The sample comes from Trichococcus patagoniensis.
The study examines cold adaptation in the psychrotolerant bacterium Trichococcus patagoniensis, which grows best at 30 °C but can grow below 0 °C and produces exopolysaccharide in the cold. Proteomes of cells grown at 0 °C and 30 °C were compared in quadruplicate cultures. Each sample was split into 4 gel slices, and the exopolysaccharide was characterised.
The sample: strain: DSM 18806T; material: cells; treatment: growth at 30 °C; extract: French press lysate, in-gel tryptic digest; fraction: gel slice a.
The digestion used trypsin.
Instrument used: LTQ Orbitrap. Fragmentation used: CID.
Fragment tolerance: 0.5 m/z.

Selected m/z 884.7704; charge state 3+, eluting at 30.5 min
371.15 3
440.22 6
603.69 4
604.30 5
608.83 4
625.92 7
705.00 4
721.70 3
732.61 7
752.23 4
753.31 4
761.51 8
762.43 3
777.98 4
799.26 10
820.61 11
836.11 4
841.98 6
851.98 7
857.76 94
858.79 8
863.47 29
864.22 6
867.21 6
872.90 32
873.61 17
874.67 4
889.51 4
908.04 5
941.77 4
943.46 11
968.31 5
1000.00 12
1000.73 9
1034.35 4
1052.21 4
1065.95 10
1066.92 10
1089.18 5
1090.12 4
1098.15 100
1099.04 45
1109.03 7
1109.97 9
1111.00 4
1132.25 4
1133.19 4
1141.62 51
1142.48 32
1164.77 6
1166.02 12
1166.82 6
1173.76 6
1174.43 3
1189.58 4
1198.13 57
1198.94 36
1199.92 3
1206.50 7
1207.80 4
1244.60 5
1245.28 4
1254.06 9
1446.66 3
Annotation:
m/z 752.23: y6
m/z 889.51: y7 +H
m/z 1206.50: y10 +STE
m/z 705.00: y12^2+ +SD
m/z 908.04: y15^2+ +MM[Oxidation]K
m/z 943.46: y16^2+ +A
m/z 1000.00: y17^2+ +L
m/z 1098.15: y19^2+ +PV
m/z 1141.62: y20^2+ +S
m/z 761.51: y20^3+
m/z 1198.13: y21^2+ +L
m/z 799.26: y21^3+
m/z 371.15: b3 +EKL
m/z 1446.66: b13
m/z 1173.76: b21^2+
m/z 1254.06: b22^2+ +C[Carbamidomethyl]
m/z 440.22: b4-H2O
m/z 820.61: b8-H2O
m/z 873.61: b16-H2O^2+
Best candidate: EKLSPVLAMM[Oxidation]KSDSTEHGFQLC[Carbamidomethyl]K
Match probability: 55%
Other candidates: EKLSPVLAM[Oxidation]MKSDSTEHGFQLC[Carbamidomethyl]K, 45%
Source protein: Aldehyde-alcohol dehydrogenase (C8U37_1337, A0A2T5I843) | Neutral mass: 2651.289 Da